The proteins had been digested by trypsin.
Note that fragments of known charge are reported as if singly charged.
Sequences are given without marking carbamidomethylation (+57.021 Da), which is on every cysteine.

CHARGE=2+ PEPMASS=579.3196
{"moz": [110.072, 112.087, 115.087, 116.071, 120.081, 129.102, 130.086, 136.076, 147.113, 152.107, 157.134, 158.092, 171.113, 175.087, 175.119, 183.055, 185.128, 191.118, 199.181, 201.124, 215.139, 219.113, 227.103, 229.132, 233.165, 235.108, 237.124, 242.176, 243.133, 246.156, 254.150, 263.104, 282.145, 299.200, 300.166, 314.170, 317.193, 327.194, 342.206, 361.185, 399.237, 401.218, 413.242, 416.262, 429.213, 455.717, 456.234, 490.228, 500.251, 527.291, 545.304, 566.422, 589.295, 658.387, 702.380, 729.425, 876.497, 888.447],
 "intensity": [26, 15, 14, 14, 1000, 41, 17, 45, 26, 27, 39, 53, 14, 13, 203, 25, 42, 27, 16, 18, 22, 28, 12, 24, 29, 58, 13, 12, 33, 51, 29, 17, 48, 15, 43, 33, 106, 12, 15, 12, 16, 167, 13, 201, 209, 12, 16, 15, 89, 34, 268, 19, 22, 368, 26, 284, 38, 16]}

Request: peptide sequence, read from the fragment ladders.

The neutral mass is 1156.625 Da for the 2+ precursor at m/z 579.3196.

Beginning at water plus a proton (19.018), read the y ions from the C-terminus:
y1 175.119: +156.101 = R
y2 246.156: +71.037 = A
y3 317.193: +71.037 = A
y4 416.262: +99.069 = V
y5 545.304: +129.042 = E
y6 658.387: +113.083 = L/I
y7 729.425: +71.038 = A
y8 876.497: +147.072 = F
Delta mass, final y ion to intact peptide (MH+): 281.13 = a stretch that the mass alone does not identify

b ladder (N-terminus first), start = proton (1.007):
b 282.145: +281.138 = a stretch that the mass alone does not identify
b 429.213: +147.068 = F
b 500.251: +71.038 = A

Together the steps give <281.138>FALEVAAR, with each open stretch written as its mass. I and L are not distinguished.

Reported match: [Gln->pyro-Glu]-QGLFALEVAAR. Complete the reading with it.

281.138 Da is [Gln->pyro-Glu]-QGL, whose residues add up to 281.138.
The peptide's calculated mass is 1156.624 Da.

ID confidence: 0.99
Marked peaks:
175.119 y1+
246.156 y2+
317.193 y3+
416.262 y4+
545.304 y5+
658.387 y6+
729.425 y7+
876.497 y8+
282.145 b3+
429.213 b4+
500.251 b5+
158.092 y1-NH3+
229.132 y2-NH3+
300.166 y3-NH3+
399.237 y4-NH3+
527.291 y5-H2O+
254.150 a3+
401.218 a4+
157.134 internal AL-CO
171.113 internal GL
185.128 internal AL
191.118 internal FA-CO
215.139 internal LE-CO
219.113 internal FA
243.133 internal LE
314.170 internal ALE
413.242 internal ALEV
112.087 immonium R-NH3
120.081 immonium F